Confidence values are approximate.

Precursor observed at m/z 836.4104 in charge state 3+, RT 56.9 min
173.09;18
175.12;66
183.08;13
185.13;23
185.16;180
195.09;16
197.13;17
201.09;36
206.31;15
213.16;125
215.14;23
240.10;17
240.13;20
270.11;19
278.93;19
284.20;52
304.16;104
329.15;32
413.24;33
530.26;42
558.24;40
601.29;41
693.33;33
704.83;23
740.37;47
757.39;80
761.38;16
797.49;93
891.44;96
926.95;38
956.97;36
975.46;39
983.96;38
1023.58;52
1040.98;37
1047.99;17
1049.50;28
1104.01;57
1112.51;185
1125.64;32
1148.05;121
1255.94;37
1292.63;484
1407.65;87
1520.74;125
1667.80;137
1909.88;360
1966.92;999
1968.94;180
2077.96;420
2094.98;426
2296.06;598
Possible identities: {"VLAEQGGANFLDYGSIDRAPEER": 0.99}
Molecular formula: C108H167N31O38
Error: +0.2 ppm
Matched intensity: 77%
Bond coverage: 16 of 22
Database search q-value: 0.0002
Source protein: Elongation factor Tu (TUF1, Q5ABC3)
Protein positions: 59-81
Species: Candida albicans
Precursor neutral mass: 2506.209 Da
Order not fixed by the main ion series: V1-L2, Y13-D17, P20-E21
Identified fragments: 173.09 AE-CO internal | 175.12 y1 | 185.13 LA internal | 185.16 a2 | 201.09 AE internal | 213.16 b2 | 284.20 b3 | 304.16 y2 | 329.15 AEQ internal | 413.24 b4 | 530.26 y4 | 601.29 y5 | 740.37 y6-NH3 | 757.39 y6 | 891.44 y15^2 | 926.95 y16^2 | 975.46 y18-NH3^2 | 983.96 y18^2 | 1047.99 y19^2 | 1104.01 y20-NH3^2 | 1112.51 y20^2 | 1148.05 y21^2 | 1292.63 y11 | 1407.65 y12 | 1520.74 y13 | 1667.80 y14 | 1909.88 y17 | 1966.92 y18 | 2077.96 y19-NH3 | 2094.98 y19

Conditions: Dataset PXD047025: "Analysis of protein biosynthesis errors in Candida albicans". Organism of origin: Candida albicans. The sample: strain: T0; genotype: wild type; material: cells; medium: YPD; time: exponential phase (OD 1.0-1.5). Protein cleavage by trypsin. MS used: Q Exactive.